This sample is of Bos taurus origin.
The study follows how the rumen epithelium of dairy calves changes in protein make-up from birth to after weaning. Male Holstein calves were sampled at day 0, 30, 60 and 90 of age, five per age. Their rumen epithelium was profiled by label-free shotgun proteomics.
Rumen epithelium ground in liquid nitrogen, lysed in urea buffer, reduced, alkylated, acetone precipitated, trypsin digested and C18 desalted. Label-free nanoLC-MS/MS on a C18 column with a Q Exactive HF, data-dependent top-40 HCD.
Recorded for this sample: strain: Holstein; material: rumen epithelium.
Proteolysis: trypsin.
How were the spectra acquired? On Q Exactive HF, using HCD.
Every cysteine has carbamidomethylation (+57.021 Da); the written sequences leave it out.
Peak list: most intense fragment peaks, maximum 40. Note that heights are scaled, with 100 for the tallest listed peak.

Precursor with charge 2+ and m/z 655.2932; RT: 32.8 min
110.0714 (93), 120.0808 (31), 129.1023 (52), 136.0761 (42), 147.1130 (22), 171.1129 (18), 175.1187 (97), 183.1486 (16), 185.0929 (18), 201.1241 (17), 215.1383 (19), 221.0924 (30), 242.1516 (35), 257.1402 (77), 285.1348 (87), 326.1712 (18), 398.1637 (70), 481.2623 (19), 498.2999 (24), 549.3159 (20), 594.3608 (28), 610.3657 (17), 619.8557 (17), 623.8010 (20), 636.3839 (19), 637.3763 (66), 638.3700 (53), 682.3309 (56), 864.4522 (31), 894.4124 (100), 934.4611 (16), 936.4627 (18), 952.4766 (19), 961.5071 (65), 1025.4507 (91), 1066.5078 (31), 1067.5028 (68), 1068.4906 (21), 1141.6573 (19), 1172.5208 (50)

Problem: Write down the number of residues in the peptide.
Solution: Peptide length = 11 residues.

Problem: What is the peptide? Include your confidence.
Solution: HFMPDTGMAFR (prob. 0.99)

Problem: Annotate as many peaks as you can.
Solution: 175.1187 is y1; 682.3309 is y6; 894.4124 is y8; 1025.4507 is y9; 1172.5208 is y10; 285.1348 is b2; 398.1637 is b3-H2O; 257.1402 is a2; 110.0714 is imm H; 120.0808 is imm F

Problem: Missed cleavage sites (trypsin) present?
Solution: No missed sites.

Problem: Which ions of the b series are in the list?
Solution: b2.